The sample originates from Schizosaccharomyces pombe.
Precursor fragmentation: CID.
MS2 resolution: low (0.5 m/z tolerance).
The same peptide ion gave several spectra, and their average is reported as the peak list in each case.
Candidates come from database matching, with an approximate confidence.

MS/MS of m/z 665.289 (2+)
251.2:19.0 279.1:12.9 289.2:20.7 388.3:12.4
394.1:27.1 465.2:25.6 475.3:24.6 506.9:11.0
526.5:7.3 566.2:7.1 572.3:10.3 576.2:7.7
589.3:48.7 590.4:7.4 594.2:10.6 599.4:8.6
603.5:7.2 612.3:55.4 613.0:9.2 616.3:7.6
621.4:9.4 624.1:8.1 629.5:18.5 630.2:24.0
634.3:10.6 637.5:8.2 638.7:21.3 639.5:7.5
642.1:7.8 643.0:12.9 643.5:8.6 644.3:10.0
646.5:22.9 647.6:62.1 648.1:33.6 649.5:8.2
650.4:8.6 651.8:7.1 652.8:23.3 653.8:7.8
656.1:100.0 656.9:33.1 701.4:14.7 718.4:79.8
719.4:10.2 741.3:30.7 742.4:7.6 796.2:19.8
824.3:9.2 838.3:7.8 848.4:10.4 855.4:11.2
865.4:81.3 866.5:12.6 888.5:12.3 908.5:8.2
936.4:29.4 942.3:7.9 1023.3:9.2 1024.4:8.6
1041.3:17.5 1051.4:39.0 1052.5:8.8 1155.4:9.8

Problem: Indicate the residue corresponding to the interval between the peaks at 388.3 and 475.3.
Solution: gap=87.0; residue=serine (S); residue mass=87.0

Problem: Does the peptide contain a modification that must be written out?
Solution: No reportable modification.

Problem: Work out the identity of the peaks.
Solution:
  289.2 y2
  388.3 y3
  475.3 y4
  589.3 y5
  718.4 y6
  865.4 y7
  936.4 y8
  1051.4 y9
  526.5 y9^2
  279.1 b2
  394.1 b3
  465.2 b4
  612.3 b5
  741.3 b6
  855.4 b7
  942.3 b8
  1041.3 b9
  1155.4 b10
  572.3 y5-NH3
  848.4 y7-NH3
  594.2 b5-H2O
  838.3 b7-NH3
  251.2 a2
  656.1 precursor-H2O^2
  590.4 y5 iso1
  719.4 y6 iso1
  742.4 b6 iso1
  866.5 y7 iso1
  1052.5 y9 iso1

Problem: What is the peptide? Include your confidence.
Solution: {"DYDAFENSVNR": "very high"}

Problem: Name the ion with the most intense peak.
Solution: The ion precursor-H2O^2 gives the peak at m/z 656.1; it corresponds to the whole peptide after loss of water.

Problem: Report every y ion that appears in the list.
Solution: y2, y3, y4, y5, y6, y7, y8 and y9.

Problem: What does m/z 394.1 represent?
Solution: For m/z 394.1, the assignment is b3: the first 3 residues (DYD), charge 1+.

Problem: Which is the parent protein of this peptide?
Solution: mRNA 3'-end-processing protein rna14 (rna14, O14233), residues 230 to 240.